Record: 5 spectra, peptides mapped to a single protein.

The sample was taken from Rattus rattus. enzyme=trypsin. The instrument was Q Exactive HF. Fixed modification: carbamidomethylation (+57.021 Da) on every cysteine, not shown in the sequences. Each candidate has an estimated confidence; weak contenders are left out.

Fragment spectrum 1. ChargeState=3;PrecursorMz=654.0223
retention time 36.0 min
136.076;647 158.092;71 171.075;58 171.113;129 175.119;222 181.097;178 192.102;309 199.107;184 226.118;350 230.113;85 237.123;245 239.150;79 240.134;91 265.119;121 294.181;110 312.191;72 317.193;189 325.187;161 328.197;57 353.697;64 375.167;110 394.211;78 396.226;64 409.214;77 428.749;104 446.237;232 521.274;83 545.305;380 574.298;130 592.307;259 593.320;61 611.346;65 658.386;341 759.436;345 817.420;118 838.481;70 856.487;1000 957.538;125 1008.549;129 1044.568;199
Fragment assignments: y8 (856.49), immonium Y (136.08), y5 (545.31), internal PQ (226.12), y7 (759.44), y6 (658.39), b5 (592.31), a2 (237.12), y4 (446.24), y1 (175.12), y10 (1044.57), y3 (317.19), internal TP (199.11), internal TP-H2O (181.10), internal PQV (325.19), b5-H2O (574.30), internal TP-CO (171.11), y9 (957.54), b2 (265.12), b7 (817.42), internal PTL-H2O (294.18), b3-H2O (375.17), y8++ (428.75), internal TQ (230.11), b4 (521.27), b7++ (409.21), internal PTL (312.19), y1-NH3 (158.09), y8-H2O (838.48), internal APQV (396.23), internal QKA (328.20)
Candidate peptides: {"YTQKAPQVSTPTLVEAAR": 0.99}

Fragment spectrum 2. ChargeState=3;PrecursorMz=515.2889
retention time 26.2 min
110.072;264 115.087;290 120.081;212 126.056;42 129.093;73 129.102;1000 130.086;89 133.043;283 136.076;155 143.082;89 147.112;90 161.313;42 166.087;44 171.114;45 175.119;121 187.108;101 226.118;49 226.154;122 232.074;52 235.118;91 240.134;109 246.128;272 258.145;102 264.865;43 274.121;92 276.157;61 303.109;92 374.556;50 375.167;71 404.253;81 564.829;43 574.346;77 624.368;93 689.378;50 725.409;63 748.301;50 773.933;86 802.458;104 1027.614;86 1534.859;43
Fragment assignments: y1-H2O (129.10), a2 (115.09), immonium C(cam) (133.04), y7 (802.46), y2-H2O (258.15), internal PKLDAV (624.37), b3 (303.11), y1 (147.11), b2 (143.08), y1-NH3 (130.09), y9 (1027.61), y3 (404.25), y5 (574.35), internal CLT (375.17), y2 (276.16), y6 (689.38), y10++ (564.83)
Candidate peptides: {"AACLTPKLDAVKEK": 0.99}

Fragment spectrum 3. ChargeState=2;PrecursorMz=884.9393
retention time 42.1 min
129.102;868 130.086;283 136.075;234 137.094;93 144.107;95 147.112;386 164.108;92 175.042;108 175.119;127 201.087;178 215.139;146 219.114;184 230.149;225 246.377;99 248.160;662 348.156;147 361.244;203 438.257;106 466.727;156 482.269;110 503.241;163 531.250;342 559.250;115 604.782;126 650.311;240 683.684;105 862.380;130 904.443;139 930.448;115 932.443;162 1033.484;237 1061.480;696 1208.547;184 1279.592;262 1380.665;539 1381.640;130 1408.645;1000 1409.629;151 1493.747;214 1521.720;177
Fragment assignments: b12 (1408.65), y1-H2O (129.10), b9 (1061.48), y2 (248.16), y1 (147.11), b9++ (531.25), y1-NH3 (130.09), b11 (1279.59), b5 (650.31), y2-H2O (230.15), y3 (361.24), internal FA (219.11), b10 (1208.55), internal AE (201.09), b13 (1521.72), b4 (503.24), b8 (932.44), b8++ (466.73), internal AEF (348.16), internal IT (215.14), a8 (904.44), b10++ (604.78), internal PNAEF (559.25)
Candidate peptides: {"MSQRFPNAEFAEITK": 0.99}

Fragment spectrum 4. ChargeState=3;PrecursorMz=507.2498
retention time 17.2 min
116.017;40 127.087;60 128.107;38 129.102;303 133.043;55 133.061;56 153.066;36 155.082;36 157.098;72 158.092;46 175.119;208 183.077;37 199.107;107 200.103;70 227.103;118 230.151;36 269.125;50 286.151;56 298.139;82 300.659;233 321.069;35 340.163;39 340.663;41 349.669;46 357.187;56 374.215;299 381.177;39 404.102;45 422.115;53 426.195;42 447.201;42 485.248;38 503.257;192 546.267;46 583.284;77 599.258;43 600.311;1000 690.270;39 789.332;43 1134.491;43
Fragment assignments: y5 (600.31), a2 (129.10), y3 (374.22), y5++ (300.66), y1 (175.12), y4 (503.26), internal PE (227.10), internal PE-CO (199.11), internal PEA (298.14), y5-NH3 (583.28), b2 (157.10), internal AQ (200.10), y2-NH3 (286.15), y3-NH3 (357.19), immonium C(cam) (133.04), internal CCT (422.12), b5 (546.27), y1-NH3 (158.09), b7-H2O (789.33), internal PEAQ (426.20), internal GTKC (447.20), y4-H2O (485.25), a3 (230.15), internal CC (321.07)
Candidate peptides: {"VGTKCCTLPEAQR": 0.99}

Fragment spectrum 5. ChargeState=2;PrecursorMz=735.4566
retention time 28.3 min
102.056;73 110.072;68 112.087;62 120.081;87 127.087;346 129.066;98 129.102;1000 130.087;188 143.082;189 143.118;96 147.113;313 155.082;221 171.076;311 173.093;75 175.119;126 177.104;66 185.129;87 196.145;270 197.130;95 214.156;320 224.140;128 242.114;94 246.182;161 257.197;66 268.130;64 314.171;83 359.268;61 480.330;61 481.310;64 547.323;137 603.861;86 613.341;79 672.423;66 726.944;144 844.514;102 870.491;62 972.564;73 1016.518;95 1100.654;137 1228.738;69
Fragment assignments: y1-H2O (129.10), a2 (214.16), y1 (147.11), y1-NH3 (130.09), y2 (246.18), p-NH3++ (726.94), b10-H2O++ (547.32), y10 (1100.65), b2-H2O (224.14), y8 (844.51), b11-H2O++ (603.86), internal LAE (314.17), y9 (972.56), immonium E (102.06), y11 (1228.74), y6 (672.42), b4-NH3 (481.31), b4-H2O (480.33), y3 (359.27)
Candidate peptides: {"QIKKQTALAELVK": 0.99}

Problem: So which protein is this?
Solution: Albumin (Alb, P02770, Rattus norvegicus).

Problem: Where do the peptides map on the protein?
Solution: AACLTPKLDAVKEK (199-212), MSQRFPNAEFAEITK (243-257), YTQKAPQVSTPTLVEAAR (435-452), VGTKCCTLPEAQR (457-469), QIKKQTALAELVK (546-558).

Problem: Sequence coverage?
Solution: Of 608 residues, they cover 73 (12%).